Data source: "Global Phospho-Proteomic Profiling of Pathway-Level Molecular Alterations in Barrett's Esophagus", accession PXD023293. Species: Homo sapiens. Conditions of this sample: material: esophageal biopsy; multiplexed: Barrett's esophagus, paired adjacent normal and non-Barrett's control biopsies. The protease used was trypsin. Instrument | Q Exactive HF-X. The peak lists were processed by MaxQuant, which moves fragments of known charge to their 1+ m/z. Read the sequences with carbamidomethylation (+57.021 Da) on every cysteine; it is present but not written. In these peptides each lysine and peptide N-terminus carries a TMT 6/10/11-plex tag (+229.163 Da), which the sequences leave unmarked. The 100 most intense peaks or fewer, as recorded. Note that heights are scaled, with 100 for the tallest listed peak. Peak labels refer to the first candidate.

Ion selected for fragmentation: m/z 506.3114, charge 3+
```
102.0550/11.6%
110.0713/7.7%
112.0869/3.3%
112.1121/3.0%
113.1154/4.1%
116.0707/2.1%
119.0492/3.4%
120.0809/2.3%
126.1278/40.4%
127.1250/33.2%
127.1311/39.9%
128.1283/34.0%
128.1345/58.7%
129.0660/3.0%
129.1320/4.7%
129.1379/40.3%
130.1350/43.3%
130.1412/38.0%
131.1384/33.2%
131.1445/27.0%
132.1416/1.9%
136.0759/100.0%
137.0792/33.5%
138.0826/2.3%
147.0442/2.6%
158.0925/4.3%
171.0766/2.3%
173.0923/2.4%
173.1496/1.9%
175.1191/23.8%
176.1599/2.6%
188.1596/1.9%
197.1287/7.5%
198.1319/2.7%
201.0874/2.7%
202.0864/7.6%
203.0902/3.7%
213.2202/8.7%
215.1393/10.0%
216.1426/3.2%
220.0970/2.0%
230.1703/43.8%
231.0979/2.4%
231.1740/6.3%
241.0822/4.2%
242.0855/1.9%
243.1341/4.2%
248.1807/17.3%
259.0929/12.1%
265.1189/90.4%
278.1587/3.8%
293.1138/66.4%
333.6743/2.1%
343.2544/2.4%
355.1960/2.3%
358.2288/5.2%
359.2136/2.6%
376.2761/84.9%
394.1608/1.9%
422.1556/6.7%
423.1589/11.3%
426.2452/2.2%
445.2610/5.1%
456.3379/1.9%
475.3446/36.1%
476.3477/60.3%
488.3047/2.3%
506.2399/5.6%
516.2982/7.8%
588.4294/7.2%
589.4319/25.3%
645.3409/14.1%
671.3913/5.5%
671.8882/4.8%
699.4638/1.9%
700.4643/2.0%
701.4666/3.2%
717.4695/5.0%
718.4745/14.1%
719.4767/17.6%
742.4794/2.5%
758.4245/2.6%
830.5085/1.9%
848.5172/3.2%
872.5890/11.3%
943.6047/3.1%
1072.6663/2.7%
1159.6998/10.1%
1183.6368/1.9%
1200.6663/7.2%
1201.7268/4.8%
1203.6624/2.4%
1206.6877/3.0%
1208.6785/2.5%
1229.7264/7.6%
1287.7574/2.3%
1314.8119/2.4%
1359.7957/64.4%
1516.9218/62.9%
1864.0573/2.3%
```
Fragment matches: 1516.9218 (p), 128.1345 (tag reporter), 230.1703 (intact tag), 130.1350 (tag reporter), 126.1278 (tag reporter), 129.1379 (tag reporter), 127.1311 (tag reporter), 130.1412 (tag reporter), 128.1283 (tag reporter), 131.1384 (tag reporter), 127.1250 (tag reporter), 131.1445 (tag reporter), 175.1191 (y1), 645.3409 (b4), 102.0550 (imm E), 872.5890 (y5), 1159.6998 (y8), 516.2982 (b3), 1229.7264 (b7), 231.1740 (intact tag iso1), 358.2288 (b1), 445.2610 (b2), 1201.7268 (a7), 129.1320 (tag reporter), 158.0925 (y1-NH3), 112.0869 (imm R-NH3), 1072.6663 (y7), 758.4245 (b5), 742.4794 (y4-NH3), 488.3047 (a3), 132.1416 (tag reporter iso1)
Leading candidate: QSAELNKLR [strong]
Theoretical neutral mass: 1515.9139 Da
Share of listed intensity explained: 43%
Bond coverage: 7 of 8
Measured neutral mass: 1515.912 Da